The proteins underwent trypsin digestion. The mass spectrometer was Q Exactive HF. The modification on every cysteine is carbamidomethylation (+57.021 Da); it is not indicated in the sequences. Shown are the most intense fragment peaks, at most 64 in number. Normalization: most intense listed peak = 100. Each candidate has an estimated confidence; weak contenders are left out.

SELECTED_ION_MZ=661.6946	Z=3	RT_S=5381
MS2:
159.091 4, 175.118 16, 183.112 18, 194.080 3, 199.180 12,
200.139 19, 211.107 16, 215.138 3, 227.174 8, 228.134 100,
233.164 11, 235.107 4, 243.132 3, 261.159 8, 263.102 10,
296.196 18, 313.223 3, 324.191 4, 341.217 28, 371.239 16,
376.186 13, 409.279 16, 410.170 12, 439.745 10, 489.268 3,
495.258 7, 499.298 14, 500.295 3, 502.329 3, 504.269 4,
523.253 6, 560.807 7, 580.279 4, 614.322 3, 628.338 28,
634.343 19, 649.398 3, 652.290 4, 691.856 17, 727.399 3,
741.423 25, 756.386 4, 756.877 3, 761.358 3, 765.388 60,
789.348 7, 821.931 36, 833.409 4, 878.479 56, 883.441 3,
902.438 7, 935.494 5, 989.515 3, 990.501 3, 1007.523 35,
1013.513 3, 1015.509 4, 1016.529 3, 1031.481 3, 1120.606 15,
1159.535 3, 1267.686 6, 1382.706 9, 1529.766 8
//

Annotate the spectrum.
175.118 -> y1, 371.239 -> y3, 499.298 -> y4, 628.338 -> y5, 741.423 -> y6, 878.479 -> y7, 439.745 -> y7++, 1007.523 -> y8, 504.269 -> y8++, 1120.606 -> y9, 560.807 -> y9++, 1267.686 -> y10, 634.343 -> y10++, 1382.706 -> y11, 691.856 -> y11++, 1529.766 -> y12, 765.388 -> y12++, 821.931 -> y13++, 935.494 -> y15++, 228.134 -> b2, 341.217 -> b3, 989.515 -> y8-H2O, 990.501 -> y8-NH3, 495.258 -> y8-H2O++, 756.386 -> y12-H2O++, 756.877 -> y12-NH3++, 211.107 -> b2-NH3, 324.191 -> b3-NH3, 200.139 -> a2, 313.223 -> a3, 199.180 -> internal-II-CO, 215.138 -> internal-LE-CO, 227.174 -> internal-II, 233.164 -> internal-IF-CO, 235.107 -> internal-FD-CO, 243.132 -> internal-LE, 261.159 -> internal-IF, 263.102 -> internal-FD, 376.186 -> internal-IFD, 410.170 -> internal-FDF, 489.268 -> internal-IIFD, 523.253 -> internal-IFDF

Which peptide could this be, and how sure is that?
LNIIFDFLEHIEQPVR
Certainty: high

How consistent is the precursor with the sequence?
Error -0.3 ppm vs. calculated m/z 661.6948.

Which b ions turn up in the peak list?
b2 and b3.